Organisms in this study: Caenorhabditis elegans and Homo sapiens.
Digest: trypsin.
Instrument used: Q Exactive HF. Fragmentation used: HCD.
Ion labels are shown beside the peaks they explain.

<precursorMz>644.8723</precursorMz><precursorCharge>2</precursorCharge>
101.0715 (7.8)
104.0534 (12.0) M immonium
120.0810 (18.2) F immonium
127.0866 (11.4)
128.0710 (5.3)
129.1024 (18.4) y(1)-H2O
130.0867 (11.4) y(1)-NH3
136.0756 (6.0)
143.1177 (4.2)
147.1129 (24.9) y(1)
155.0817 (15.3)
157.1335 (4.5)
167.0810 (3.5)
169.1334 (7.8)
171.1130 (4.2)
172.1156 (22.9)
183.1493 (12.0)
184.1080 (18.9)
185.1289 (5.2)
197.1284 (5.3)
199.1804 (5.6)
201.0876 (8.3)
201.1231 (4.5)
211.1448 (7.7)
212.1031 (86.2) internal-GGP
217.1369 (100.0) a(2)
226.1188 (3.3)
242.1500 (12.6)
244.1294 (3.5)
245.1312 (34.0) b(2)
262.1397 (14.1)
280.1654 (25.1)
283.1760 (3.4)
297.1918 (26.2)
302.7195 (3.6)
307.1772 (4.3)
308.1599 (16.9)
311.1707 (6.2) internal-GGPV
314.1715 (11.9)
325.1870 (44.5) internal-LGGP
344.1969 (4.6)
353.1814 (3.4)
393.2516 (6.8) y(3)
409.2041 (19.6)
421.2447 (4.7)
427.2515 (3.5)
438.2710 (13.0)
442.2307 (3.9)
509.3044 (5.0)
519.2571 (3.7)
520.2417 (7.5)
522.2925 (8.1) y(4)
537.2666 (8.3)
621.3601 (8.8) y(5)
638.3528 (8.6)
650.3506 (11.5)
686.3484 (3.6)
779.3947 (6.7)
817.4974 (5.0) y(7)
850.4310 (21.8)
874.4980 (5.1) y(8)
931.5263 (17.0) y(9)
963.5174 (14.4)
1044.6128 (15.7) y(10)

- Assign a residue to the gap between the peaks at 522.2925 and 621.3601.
  Gap: 99.0676 | Match: valine (V) | Residue mass: 99.0684

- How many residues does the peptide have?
  The peptide has 12 residues.

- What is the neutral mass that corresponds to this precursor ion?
  Take the m/z, subtract 1.00728, multiply what remains by 2, and you get 1287.730 Da.

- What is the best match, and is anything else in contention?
  MILGGPVVEFVK
ID confidence: very high, 99%

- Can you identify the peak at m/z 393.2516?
  What appears at m/z 393.2516 is y(3), namely the last 3 residues (FVK), charge 1+.